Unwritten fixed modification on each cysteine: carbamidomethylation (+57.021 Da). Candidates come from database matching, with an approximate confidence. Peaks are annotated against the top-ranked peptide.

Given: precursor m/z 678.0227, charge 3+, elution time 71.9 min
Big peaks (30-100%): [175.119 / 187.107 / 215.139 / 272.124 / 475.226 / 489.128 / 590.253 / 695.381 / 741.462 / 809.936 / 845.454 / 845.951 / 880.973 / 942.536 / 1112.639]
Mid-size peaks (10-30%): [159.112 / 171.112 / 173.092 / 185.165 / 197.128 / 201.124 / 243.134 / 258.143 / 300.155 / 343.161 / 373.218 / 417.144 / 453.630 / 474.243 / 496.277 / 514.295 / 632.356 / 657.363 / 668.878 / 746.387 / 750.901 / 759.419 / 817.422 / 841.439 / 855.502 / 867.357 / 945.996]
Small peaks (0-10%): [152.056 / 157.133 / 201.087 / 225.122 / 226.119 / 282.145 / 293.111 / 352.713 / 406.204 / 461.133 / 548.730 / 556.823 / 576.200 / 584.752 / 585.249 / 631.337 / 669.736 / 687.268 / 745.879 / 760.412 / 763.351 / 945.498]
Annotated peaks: 496.277: y8++; 695.381: y12++; 759.419: y13++; 809.936: y14++; 845.454: y15++; 880.973: y16++; 945.498: y17++; 272.124: b3; 343.161: b4; 373.218: y3-NH3; 750.901: y13-NH3++; 845.951: y15++ iso1
Candidates, best first: {"AAEAATQGILDFNRSPSRK": "90%"}
Chemical formula: C86H142N28O29; Calculated mass: 2031.0498 Da; Error: -1.7 ppm; Share of listed intensity explained: 27%; Backbone bonds with an ion: 7 of 18; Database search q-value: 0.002; Source protein: Isocitrate dehydrogenase [NADP] (icd, Q5LKR6); Position in protein: 631-649; Protein's organism: Ruegeria pomeroyi; Measured neutral mass: 2031.046 Da; Order taken from the database: G8-D11, F12-K19
Apparently also in the isolation window: EIGLSNPIRVEK/2 at m/z 677.89, with 243.134: b2; 300.155: b3; 741.462: y6; 855.502: y7; 942.536: y8; 1112.639: y10

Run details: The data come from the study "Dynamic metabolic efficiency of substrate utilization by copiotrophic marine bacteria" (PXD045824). Organisms in this study: Alteromonas macleodii and Ruegeria pomeroyi DSS-3. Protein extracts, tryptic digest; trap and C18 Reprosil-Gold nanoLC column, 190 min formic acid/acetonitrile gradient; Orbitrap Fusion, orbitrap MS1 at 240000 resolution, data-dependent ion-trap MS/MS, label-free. Sample details: strain: DSS-3; material: cells; medium: acetate. The proteins had been digested by trypsin. The peptides were measured on Orbitrap Fusion.